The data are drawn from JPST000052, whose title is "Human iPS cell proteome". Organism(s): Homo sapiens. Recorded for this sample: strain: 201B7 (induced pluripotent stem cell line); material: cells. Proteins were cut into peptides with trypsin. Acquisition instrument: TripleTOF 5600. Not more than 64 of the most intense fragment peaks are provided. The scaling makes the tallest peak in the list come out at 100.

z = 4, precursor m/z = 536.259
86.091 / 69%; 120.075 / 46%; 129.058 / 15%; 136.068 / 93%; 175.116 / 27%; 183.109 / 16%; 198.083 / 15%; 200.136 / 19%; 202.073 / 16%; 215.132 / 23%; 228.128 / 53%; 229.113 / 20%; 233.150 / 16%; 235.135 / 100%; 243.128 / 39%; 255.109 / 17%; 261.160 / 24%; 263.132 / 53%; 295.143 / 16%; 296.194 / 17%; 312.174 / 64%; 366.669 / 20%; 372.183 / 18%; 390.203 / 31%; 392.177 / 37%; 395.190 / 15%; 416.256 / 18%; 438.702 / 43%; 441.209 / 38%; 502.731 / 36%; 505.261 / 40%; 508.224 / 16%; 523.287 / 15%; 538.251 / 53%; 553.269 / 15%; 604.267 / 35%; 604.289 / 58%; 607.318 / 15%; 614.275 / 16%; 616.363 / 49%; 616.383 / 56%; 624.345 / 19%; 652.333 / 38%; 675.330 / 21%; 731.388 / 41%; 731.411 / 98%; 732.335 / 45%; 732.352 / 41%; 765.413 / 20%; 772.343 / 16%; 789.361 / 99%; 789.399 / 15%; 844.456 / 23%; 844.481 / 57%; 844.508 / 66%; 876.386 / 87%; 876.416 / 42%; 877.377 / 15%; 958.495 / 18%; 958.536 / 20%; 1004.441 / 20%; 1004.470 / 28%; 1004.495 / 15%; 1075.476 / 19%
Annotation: 175.12: y1 +R; 312.17: y2 +H; 441.21: y3 +E; 604.29: y4 +Y; 675.33: y5 +A; 732.34: y6 +G; 366.67: y6^2+; 789.36: y7 +G; 395.19: y7^2+; 876.39: y8 +S; 438.70: y8^2+; 1004.44: y10 +GA; 502.73: y10^2+; 1075.48: y11 +A; 538.25: y11^2+; 392.18: b3 +YVE; 505.26: b4 +L; 652.33: b5 +F; 765.41: b6 +L; 772.34: y7-NH3
Plausible peptides:
* YVELFLNSTAGASGGAYEHR 99%
Formula: C95H140N26O31; Monoisotopic mass: 2141.0178 Da; Share of listed intensity explained: 35%; Protein: Heterogeneous nuclear ribonucleoprotein H (HNRNPH1, P31943); Location: 356-375; Residues whose order the peaks leave open: Y1-E3, N7-T9, G11-A12